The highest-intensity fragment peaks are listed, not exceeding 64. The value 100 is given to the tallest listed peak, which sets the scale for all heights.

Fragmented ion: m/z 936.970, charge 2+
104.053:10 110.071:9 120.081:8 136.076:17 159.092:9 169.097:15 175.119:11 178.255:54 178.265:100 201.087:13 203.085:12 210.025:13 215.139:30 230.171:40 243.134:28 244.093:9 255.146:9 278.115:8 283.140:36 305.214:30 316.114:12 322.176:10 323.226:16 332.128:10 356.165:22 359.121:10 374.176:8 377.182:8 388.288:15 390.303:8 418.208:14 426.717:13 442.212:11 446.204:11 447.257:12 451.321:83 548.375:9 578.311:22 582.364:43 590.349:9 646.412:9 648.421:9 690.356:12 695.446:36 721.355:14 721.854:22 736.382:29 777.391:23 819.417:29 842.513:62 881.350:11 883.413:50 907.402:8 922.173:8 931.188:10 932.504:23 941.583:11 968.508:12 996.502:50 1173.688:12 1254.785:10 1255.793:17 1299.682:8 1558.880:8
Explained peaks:
imm(M)	104.05
imm(F)	120.08
a2+	215.14
b2+	243.13
intact tag	305.21
internal AED	316.11
internal MAE	332.13
b3-H2O+	356.17
internal DDQ	359.12
b3+	374.18
y1+	451.32
y2+	582.36
y3+	695.45
y4+	842.51
y5+	941.58
Best candidate: EIMAEDDQVFLMK(+304.21)
Confidence: secure, 99%
PTMs: a TMTpro tag on K13
Chemical formula: C76[13C]7H134N16[15N]2O26S2
Explained intensity: 31%
Backbone bonds with an ion: 7 of 12
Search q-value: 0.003
Taxon: Mus musculus

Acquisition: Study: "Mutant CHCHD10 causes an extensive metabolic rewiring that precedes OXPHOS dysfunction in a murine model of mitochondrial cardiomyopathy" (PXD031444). The sample originates from Mus musculus. Proteolytic enzyme: trypsin. Which instrument and fragmentation? Orbitrap Fusion Lumos and HCD.